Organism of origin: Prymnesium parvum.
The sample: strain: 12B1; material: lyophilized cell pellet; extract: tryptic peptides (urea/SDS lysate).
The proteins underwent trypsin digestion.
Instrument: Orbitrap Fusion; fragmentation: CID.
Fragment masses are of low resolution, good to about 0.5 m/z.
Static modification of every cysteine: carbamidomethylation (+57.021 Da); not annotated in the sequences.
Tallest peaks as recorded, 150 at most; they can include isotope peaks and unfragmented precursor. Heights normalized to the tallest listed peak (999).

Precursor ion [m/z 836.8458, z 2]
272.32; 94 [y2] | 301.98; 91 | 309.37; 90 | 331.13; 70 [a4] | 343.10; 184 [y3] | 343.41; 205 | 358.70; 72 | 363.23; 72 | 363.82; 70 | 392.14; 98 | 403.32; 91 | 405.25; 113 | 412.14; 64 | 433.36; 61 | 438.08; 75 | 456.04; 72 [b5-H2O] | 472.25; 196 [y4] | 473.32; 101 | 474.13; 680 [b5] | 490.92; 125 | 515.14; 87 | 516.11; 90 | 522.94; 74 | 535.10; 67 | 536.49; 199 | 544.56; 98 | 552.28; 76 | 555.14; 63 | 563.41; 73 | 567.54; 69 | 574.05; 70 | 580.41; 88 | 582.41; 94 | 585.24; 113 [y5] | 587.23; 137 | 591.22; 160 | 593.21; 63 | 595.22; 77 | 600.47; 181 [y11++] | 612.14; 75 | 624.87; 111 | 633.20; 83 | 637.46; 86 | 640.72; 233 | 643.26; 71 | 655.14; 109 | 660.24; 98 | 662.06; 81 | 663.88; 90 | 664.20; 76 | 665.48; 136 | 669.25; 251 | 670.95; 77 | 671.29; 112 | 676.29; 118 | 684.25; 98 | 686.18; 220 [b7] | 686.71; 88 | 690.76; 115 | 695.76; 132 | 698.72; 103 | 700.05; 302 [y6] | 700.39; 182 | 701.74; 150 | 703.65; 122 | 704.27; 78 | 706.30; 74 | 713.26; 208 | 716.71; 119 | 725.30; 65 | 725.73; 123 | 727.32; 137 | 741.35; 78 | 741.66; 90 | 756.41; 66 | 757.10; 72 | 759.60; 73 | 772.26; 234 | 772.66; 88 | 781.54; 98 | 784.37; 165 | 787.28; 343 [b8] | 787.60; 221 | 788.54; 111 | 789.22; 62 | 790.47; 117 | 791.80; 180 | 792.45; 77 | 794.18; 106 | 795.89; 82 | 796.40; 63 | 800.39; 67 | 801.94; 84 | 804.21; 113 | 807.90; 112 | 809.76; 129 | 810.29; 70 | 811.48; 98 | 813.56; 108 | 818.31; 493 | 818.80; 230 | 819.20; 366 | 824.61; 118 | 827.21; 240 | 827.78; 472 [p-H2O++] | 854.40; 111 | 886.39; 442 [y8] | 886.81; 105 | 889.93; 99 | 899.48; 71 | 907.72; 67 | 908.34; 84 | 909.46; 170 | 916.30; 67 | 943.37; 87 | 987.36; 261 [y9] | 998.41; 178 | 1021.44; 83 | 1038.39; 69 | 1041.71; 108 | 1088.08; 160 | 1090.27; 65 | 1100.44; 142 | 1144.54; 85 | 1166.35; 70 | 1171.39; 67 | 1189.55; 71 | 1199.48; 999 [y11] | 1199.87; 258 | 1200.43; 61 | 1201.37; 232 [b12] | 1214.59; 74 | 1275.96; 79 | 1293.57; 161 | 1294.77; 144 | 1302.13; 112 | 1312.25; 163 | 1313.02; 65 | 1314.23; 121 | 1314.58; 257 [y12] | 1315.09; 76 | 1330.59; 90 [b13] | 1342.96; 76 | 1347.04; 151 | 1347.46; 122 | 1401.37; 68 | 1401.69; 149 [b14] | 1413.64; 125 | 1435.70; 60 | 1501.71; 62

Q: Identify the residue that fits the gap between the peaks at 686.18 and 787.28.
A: It works out to 101.10, which fits threonine (T) (residue mass 101.05).

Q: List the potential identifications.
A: DGGEDPDTGEDLEAPR
Confidence: 99%

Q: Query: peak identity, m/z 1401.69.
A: The peak at m/z 1401.69 is the ion b14, which here means the first 14 residues (DGGEDPDTGEDLEA), charge 1+.

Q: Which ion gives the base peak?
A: The annotation at m/z 1199.48 is y11, which stands for the last 11 residues (PDTGEDLEAPR), charge 1+.

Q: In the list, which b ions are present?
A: b5, b7, b8, b12, b13 and b14.

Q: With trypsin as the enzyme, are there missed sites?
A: No site was missed.